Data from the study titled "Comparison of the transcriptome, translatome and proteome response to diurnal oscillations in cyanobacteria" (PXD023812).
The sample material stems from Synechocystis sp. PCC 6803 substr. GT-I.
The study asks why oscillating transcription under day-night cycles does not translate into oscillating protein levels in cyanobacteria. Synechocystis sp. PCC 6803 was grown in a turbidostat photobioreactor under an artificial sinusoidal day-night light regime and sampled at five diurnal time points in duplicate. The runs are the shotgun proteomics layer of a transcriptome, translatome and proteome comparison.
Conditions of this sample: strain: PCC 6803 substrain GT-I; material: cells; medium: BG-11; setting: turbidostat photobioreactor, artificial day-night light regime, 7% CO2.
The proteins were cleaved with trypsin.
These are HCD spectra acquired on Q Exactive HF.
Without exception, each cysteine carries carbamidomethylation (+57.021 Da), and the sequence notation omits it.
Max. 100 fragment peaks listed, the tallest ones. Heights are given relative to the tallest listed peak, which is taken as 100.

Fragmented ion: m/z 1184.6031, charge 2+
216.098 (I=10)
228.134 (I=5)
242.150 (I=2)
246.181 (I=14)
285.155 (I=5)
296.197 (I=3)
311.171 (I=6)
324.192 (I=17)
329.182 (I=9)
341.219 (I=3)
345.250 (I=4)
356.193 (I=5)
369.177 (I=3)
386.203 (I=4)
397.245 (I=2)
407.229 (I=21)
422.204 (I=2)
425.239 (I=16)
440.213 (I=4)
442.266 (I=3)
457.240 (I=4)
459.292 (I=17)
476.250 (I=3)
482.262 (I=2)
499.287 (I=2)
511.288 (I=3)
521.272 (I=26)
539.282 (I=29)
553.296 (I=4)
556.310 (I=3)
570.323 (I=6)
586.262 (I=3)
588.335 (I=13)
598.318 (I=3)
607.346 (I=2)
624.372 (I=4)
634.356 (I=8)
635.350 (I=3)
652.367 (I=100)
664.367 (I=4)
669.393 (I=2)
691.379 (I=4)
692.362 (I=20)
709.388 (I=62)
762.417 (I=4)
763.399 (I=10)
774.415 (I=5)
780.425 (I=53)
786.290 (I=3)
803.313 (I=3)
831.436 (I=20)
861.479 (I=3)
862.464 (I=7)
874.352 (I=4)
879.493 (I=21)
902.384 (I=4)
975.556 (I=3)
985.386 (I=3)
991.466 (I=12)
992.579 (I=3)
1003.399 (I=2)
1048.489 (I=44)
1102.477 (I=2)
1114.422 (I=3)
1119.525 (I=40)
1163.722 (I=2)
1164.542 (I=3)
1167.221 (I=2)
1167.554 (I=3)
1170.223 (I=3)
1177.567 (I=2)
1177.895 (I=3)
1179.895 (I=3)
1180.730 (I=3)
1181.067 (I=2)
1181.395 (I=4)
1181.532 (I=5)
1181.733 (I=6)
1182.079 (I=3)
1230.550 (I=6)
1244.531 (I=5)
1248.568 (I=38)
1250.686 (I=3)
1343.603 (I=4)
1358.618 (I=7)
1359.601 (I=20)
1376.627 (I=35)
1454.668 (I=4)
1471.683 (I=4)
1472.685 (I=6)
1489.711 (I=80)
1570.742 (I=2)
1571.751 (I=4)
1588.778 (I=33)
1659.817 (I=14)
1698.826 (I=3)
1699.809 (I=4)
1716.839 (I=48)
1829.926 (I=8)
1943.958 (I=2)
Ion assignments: 246.181 (y2 +VK), 345.250 (y3 +V), 459.292 (y4 +N), 588.335 (y5 +E), 774.415 (y6 +W), 831.436 (y7 +G), 991.466 (y8 +C), 1048.489 (y9 +G), 1119.525 (y10 +A), 1248.568 (y11 +E), 1376.627 (y12 +Q), 1489.711 (y13 +L), 1588.778 (y14 +V), 1659.817 (y15 +A), 1716.839 (y16 +G), 1829.926 (y17 +L), 1943.958 (y18 +N), 324.192 (b3 +(-17.03)-QVL), 425.239 (b4 +T), 539.282 (b5 +N), 652.367 (b6 +L), 709.388 (b7 +G), 780.425 (b8 +A), 879.493 (b9 +V), 992.579 (b10 +L), 442.266 (y4-NH3), 570.323 (y5-H2O), 1230.550 (y11-H2O), 1358.618 (y12-H2O), 1359.601 (y12-NH3), 1472.685 (y13-NH3), 1571.751 (y14-NH3), 1698.826 (y16-H2O), 1699.809 (y16-NH3), 407.229 (b4-H2O), 521.272 (b5-H2O), 634.356 (b6-H2O), 691.379 (b7-H2O), 692.362 (b7-NH3), 762.417 (b8-H2O), 763.399 (b8-NH3), 861.479 (b9-H2O), 862.464 (b9-NH3), 975.556 (b10-NH3), 296.197 (a3), 397.245 (a4), 511.288 (a5), 624.372 (a6), 216.098 (internal TN), 228.134 (internal NL), 242.150 (internal LQ), 285.155 (internal NLG), 311.171 (internal LTN-H2O), 329.182 (internal LTN), 341.219 (internal VLQ), 356.193 (internal NLGA), 386.203 (internal TNLG)
Best match: (-17.03)-QVLTNLGAVLQEAGCGWENVVK
How sure: 0.99
Calculated mass: 2367.1893 Da
Precursor error: +1.0 ppm
Matched intensity: 87%
Bond coverage: 18 of 21
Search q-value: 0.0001
Protein match: RutC family protein slr0709 (slr0709, P52761)
Species: Synechocystis sp.
Neutral mass: 2367.192 Da
Order not fixed by the main ion series: Q1-L3, V21-K22